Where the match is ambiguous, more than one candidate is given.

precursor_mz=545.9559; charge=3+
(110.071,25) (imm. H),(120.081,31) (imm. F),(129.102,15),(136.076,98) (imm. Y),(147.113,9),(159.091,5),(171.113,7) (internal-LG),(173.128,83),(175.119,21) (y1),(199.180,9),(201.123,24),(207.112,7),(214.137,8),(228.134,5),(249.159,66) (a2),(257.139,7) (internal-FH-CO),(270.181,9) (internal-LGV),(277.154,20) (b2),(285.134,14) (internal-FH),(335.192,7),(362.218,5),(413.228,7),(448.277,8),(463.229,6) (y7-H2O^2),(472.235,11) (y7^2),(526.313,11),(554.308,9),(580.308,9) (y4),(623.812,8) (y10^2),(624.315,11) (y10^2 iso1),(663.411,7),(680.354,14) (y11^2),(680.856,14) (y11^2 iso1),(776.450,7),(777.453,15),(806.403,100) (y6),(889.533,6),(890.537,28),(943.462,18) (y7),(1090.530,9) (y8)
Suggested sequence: YLLGVFHPEYIER, near certain
Molecular formula: C79H114N18O20 | Calculated mass: 1634.8457 Da | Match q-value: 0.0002

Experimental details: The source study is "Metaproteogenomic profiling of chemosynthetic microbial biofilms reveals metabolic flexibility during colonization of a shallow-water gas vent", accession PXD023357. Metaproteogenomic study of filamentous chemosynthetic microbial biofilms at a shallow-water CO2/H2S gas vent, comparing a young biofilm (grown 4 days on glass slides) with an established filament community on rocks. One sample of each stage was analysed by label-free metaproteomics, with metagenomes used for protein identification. Sample conditions: organism: microbial mat metagenome (Epsilon- and Gammaproteobacteria); material: filamentous microbial biofilm; setting: shallow-water marine gas vent, about 3 m depth; extract: total protein, Laemmli buffer and urea, in-gel trypsin digest; method: label-free nanoLC-MS/MS, C18, Q Exactive HF, data-dependent acquisition. enzyme=trypsin.